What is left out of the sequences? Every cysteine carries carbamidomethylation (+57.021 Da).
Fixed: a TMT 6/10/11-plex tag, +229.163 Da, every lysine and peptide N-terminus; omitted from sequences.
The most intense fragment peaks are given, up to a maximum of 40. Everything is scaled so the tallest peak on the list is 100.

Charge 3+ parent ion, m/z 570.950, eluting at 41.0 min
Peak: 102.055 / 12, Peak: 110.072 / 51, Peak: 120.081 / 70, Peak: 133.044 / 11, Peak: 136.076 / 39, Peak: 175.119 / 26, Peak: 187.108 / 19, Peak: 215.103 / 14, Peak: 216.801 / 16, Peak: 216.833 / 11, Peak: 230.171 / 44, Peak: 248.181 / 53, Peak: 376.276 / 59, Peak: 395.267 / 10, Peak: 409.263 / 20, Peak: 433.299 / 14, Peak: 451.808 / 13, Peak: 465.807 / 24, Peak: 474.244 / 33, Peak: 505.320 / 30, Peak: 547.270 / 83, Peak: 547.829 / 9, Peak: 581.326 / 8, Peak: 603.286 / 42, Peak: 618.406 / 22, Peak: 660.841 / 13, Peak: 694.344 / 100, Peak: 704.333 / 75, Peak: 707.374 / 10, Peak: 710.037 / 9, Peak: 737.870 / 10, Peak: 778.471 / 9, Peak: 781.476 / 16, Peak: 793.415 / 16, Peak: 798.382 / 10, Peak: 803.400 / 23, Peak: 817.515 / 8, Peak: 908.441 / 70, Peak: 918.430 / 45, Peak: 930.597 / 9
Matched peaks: y1 +R (175.119), y4 +NNA (474.244), y5 +E (603.286), y6 +T (704.333), y7 +V (803.400), y8 +D (918.430), b3 +AMD (547.270), b4 +F (694.344), b5 +V (793.415), b6 +D (908.441), int VD-CO (187.108), int VD (215.103), imm. E (102.055), imm. F (120.081), tag ion (230.171)
Proposed peptides:
1. AMDFVDVTENNAR (0.99)
Modified residues: only the fixed ones | Elemental formula: C69[13C]4H116N19[15N]O25S | Theoretical neutral mass: 1709.8246 Da | Share of listed intensity explained: 58% | Protein: Glutamine amidotransferase-like class 1 domain-containing protein 1 (Gatd1, M0R4Z8) | Location: 114-126 | Taxon: Rattus norvegicus | Precursor neutral mass: 1709.828 Da | Order not shown by the fragments: A1-D3, N10-A12

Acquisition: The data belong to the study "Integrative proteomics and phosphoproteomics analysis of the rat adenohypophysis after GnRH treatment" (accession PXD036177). The sample analysed here came from Rattus norvegicus. Recorded for this sample: material: adenohypophysis; multiplexed conditions: negative control and GnRH (gonadorelin) treated. Proteolysis: trypsin. Instrument: Q Exactive HF, HCD.